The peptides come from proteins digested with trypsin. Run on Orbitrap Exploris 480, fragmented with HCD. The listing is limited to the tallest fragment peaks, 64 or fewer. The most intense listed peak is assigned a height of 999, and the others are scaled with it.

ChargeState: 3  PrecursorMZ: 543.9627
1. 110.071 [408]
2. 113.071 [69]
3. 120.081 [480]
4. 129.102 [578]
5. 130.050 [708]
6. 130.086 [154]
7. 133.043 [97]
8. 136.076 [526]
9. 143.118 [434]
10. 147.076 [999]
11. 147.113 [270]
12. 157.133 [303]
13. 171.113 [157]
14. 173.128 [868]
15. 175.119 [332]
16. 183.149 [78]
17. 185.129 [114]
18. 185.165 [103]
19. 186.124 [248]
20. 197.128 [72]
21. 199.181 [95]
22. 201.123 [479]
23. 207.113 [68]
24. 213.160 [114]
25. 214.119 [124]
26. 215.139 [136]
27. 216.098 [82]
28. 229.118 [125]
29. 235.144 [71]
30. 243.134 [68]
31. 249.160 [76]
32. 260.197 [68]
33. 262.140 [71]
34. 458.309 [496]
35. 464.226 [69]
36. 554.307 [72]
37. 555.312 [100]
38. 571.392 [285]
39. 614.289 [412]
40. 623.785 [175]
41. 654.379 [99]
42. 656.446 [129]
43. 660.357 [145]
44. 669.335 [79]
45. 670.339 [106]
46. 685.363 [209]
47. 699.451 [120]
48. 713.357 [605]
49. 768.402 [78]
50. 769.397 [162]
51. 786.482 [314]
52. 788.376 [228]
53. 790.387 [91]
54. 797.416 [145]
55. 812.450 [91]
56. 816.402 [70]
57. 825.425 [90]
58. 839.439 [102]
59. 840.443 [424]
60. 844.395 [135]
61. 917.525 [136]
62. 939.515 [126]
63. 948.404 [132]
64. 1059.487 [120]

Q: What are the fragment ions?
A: [(175.119, "y1"), (458.309, "y4"), (571.392, "y5"), (614.289, "b5"), (685.363, "a6"), (699.451, "y6"), (713.357, "b6"), (786.482, "y7"), (816.402, "a7"), (844.395, "b7"), (917.525, "y8"), (1059.487, "b9")]

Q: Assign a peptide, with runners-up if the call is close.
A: RQEEAVMSQIGLLR
Probability correct: 0.99

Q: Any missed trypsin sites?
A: Uncut after R1; total 1.

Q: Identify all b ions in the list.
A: b5, b6, b7 and b9.